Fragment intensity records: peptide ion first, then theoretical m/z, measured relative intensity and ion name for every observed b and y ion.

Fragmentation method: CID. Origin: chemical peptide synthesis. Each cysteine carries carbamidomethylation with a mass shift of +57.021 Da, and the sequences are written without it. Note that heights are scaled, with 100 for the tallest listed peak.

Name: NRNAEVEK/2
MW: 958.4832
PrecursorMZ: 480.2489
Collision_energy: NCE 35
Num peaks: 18
147.113 15 y1
271.151 5 b2
276.155 18 y2
288.155 3 y5(2+)
293.141 4 b5(2+)
342.675 5 b6(2+)
375.224 44 y3
385.194 86 b3
407.196 26 b7(2+)
423.227 24 y7(2+)
456.231 14 b4
504.266 3 y4
575.304 6 y5
585.274 71 b5
684.342 74 b6
689.346 14 y6
813.385 100 b7
845.448 1 y7

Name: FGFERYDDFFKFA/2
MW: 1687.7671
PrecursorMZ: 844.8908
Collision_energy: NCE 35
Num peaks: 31
237.123 1 y2
352.166 1 b3
365.218 5 y3
445.208 1 y7(2+)
458.203 1 b7(2+)
481.208 1 b4
512.287 2 y4
515.717 1 b8(2+)
589.251 2 b9(2+)
604.790 1 y9(2+)
637.309 2 b5
659.355 8 y5
662.785 2 b10(2+)
669.312 1 y10(2+)
726.833 14 b11(2+)
742.846 1 y11(2+)
771.357 1 y12(2+)
774.382 6 y6
800.367 100 b12(2+)
800.373 100 b6
889.409 1 y7
915.400 14 b7
1030.427 30 b8
1052.472 1 y8
1177.495 22 b9
1208.573 1 y9
1324.563 61 b10
1337.616 1 y10
1452.658 8 b11
1484.684 1 y11
1541.706 1 y12

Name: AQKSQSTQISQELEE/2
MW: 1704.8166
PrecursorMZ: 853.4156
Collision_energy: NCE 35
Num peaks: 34
277.103 2 y2
328.198 4 b3
366.188 1 b7(2+)
390.187 6 y3
415.230 3 b4
430.217 2 b8(2+)
486.759 1 b9(2+)
519.230 9 y4
530.275 1 b10(2+)
543.289 18 b5
594.304 1 b11(2+)
630.321 11 b6
647.288 10 y5
658.826 9 b12(2+)
715.368 23 b13(2+)
731.368 18 b7
734.320 47 y6
753.868 13 y13(2+)
779.889 50 b14(2+)
817.897 3 y14(2+)
859.427 16 b8
972.511 100 b9
975.463 20 y8
1059.543 19 b10
1076.511 13 y9
1163.543 16 y10
1187.601 24 b11
1291.601 5 y11
1316.644 23 b12
1378.633 15 y12
1429.728 23 b13
1506.728 8 y13
1558.771 1 b14
1634.787 1 y14

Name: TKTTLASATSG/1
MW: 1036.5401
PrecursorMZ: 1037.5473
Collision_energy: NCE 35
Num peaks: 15
331.198 1 b3
335.156 1 y4
422.188 1 y5
432.245 1 b4
493.225 1 y6
545.329 19 b5
606.309 3 y7
616.366 39 b6
703.398 29 b7
707.357 4 y8
774.436 98 b8
808.405 5 y9
875.483 94 b9
936.500 1 y10
962.515 100 b10

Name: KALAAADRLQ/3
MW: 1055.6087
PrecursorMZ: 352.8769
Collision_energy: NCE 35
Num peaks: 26
100.573 1 b2(2+)
147.076 8 y1
157.115 1 b3(2+)
192.634 1 b4(2+)
200.139 1 b2
208.634 1 y3(2+)
260.160 12 y2
301.666 2 y5(2+)
313.223 2 b3
321.184 3 b7(2+)
337.185 8 y6(2+)
372.704 1 y7(2+)
384.261 24 b4
399.235 1 b8(2+)
416.262 10 y3
429.246 1 y8(2+)
455.298 100 b5
455.777 100 b9(2+)
464.764 3 y9(2+)
526.335 7 b6
531.289 58 y4
602.326 18 y5
641.362 1 b7
673.363 1 y6
744.400 1 y7
797.463 1 b8

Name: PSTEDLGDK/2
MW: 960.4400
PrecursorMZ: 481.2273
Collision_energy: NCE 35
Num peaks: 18
147.113 4 y1
185.092 21 b2
262.140 4 y2
274.140 10 y5(2+)
286.140 4 b3
319.161 10 y3
338.661 1 y6(2+)
389.185 5 y7(2+)
415.182 10 b4
432.245 100 y4
530.209 71 b5
547.272 23 y5
643.293 3 b6
676.315 22 y6
700.315 1 b7
777.362 98 y7
815.342 19 b8
864.395 73 y8

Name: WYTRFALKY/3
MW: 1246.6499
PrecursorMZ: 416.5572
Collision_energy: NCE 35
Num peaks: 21
182.081 10 y1
212.134 1 y3(2+)
247.652 1 y4(2+)
304.153 1 b4(2+)
310.176 2 y2
321.186 1 y5(2+)
350.150 5 b2
377.687 1 b5(2+)
399.237 9 y6(2+)
423.260 3 y3
449.761 43 y7(2+)
469.748 1 b7(2+)
494.297 2 y4
531.293 100 y8(2+)
607.299 1 b4
641.366 1 y5
754.367 1 b5
797.467 1 y6
825.404 1 b6
898.515 1 y7
938.488 1 b7

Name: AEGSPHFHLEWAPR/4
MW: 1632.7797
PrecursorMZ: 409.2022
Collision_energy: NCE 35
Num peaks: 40
172.108 1 y3(2+)
175.119 1 y1
201.087 10 b2
258.108 1 b3
265.148 1 y4(2+)
272.172 3 y2
288.465 1 b8(3+)
290.130 3 b6(2+)
303.496 1 y7(3+)
326.159 1 b9(3+)
329.669 1 y5(2+)
343.209 4 y3
345.140 1 b4
369.174 7 b10(3+)
386.211 2 y6(2+)
398.205 2 y9(3+)
430.556 12 y10(3+)
432.193 3 b8(2+)
442.193 1 b5
454.741 1 y7(2+)
454.879 1 b12(3+)
459.567 2 y11(3+)
478.574 100 y12(3+)
487.230 1 b13(3+)
488.735 8 b9(2+)
521.588 19 y13(3+)
528.275 4 y8(2+)
529.288 7 y4
553.257 2 b10(2+)
596.804 1 y9(2+)
645.331 5 y10(2+)
646.296 1 b11(2+)
658.331 1 y5
681.815 1 b12(2+)
688.847 1 y11(2+)
726.321 1 b7
730.341 1 b13(2+)
771.415 1 y6
863.379 1 b8
1055.542 1 y8

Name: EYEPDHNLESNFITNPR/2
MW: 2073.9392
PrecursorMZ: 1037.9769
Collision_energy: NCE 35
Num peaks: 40
293.113 1 b2
386.215 5 y3
422.156 1 b3
474.749 1 y8(2+)
487.262 13 y4
519.209 1 b4
539.270 1 y9(2+)
564.236 1 b9(2+)
600.346 10 y5
634.235 1 b5
721.363 18 y12(2+)
738.307 1 b12(2+)
747.415 8 y6
771.294 5 b6
778.876 2 y13(2+)
827.403 100 y14(2+)
845.373 1 b14(2+)
861.458 8 y7
885.337 5 b7
891.924 4 y15(2+)
902.395 1 b15(2+)
948.490 30 y8
973.456 14 y16(2+)
998.421 7 b8
1077.532 25 y9
1127.464 8 b9
1190.616 18 y10
1214.496 2 b10
1304.659 27 y11
1328.539 2 b11
1441.718 8 y12
1475.607 3 b12
1556.745 2 y13
1588.691 5 b13
1653.798 6 y14
1689.739 2 b14
1782.841 1 y15
1803.782 4 b15
1900.835 1 b16
1945.904 1 y16

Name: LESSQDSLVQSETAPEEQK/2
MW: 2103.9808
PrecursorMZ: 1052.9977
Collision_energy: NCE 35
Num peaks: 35
330.166 1 b3
404.214 2 y3
417.198 1 b4
509.738 1 y9(2+)
533.257 2 y4
545.257 1 b5
623.302 1 y11(2+)
630.309 100 y5
660.284 4 b6
701.346 22 y6
723.360 1 y13(2+)
747.316 2 b7
802.394 20 y7
860.400 8 b8
888.418 3 y16(2+)
931.437 20 y8
931.934 20 y17(2+)
959.468 18 b9
1018.469 39 y9
1087.527 9 b10
1146.527 44 y10
1174.559 4 b11
1245.596 35 y11
1303.601 6 b12
1358.680 9 y12
1404.649 9 b13
1445.712 12 y13
1475.686 46 b14
1560.739 8 y14
1572.739 1 b15
1688.797 1 y15
1701.781 4 b16
1830.824 3 b17
1862.861 1 y17
1958.883 2 b18

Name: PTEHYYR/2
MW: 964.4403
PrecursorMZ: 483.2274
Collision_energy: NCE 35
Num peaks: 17
175.119 5 y1
199.108 10 b2
233.108 1 b4(2+)
314.640 1 b5(2+)
319.656 18 y4(2+)
328.150 9 b3
338.182 15 y2
384.177 12 y5(2+)
396.172 8 b6(2+)
434.701 52 y6(2+)
465.209 100 b4
501.246 40 y3
628.273 8 b5
638.305 56 y4
767.347 48 y5
791.336 6 b6
868.395 20 y6

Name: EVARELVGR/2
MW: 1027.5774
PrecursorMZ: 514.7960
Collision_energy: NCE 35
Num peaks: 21
175.119 8 y1
229.118 2 b2
232.140 13 y2
287.171 1 y5(2+)
300.155 1 b3
331.209 12 y3
349.695 1 b6(2+)
365.222 5 y6(2+)
399.229 1 b7(2+)
400.741 8 y7(2+)
444.293 28 y4
450.275 100 y8(2+)
456.257 8 b4
573.336 27 y5
585.299 11 b5
698.383 8 b6
729.437 1 y6
797.452 16 b7
800.474 1 y7
854.473 16 b8
899.542 1 y8

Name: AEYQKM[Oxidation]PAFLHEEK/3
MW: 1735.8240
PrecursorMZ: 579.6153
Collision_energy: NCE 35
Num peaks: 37
201.087 13 b2
203.103 1 y3(2+)
271.632 1 y4(2+)
276.155 15 y2
310.656 3 b5(2+)
328.174 3 y5(2+)
364.150 4 b3
384.173 4 b6(2+)
401.708 8 y6(2+)
405.198 5 y3
432.700 6 b7(2+)
468.218 12 b8(2+)
485.753 23 y8(2+)
492.209 14 b4
541.752 15 b9(2+)
542.257 33 y4
559.271 13 y9(2+)
598.294 2 b10(2+)
620.304 8 b5
623.318 17 y10(2+)
655.341 22 y5
666.824 7 b11(2+)
687.348 14 y11(2+)
731.345 51 b12(2+)
767.339 19 b6
768.879 100 y12(2+)
795.867 12 b13(2+)
802.409 66 y6
833.401 2 y13(2+)
864.392 1 b7
873.446 4 y7
935.429 6 b8
970.499 14 y8
1082.498 4 b9
1117.535 1 y9
1195.582 1 b10
1245.630 1 y10

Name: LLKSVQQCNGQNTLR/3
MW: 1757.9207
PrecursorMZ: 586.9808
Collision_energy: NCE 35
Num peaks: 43
175.119 3 y1
178.139 1 b3(2+)
195.129 1 y3(2+)
227.175 10 b2
252.150 1 y4(2+)
271.189 1 b5(2+)
288.203 7 y2
316.180 2 y5(2+)
335.218 2 b6(2+)
344.690 3 y6(2+)
355.270 6 b3
389.251 10 y3
399.248 8 b7(2+)
401.712 4 y7(2+)
442.302 3 b4
479.263 9 b8(2+)
481.727 9 y8(2+)
503.294 28 y4
536.284 21 b9(2+)
541.371 14 b5
545.757 22 y9(2+)
564.795 16 b10(2+)
609.786 8 y10(2+)
628.824 7 b11(2+)
631.352 13 y5
659.320 3 y11(2+)
669.429 24 b6
685.846 7 b12(2+)
688.374 29 y6
702.836 30 y12(2+)
736.370 6 b13(2+)
766.884 100 y13(2+)
792.912 3 b14(2+)
797.488 9 b7
802.417 23 y7
823.426 10 y14(2+)
957.519 3 b8
962.447 9 y8
1071.562 1 b9
1090.506 2 y9
1128.583 2 b10
1218.564 1 y10
1404.665 1 y12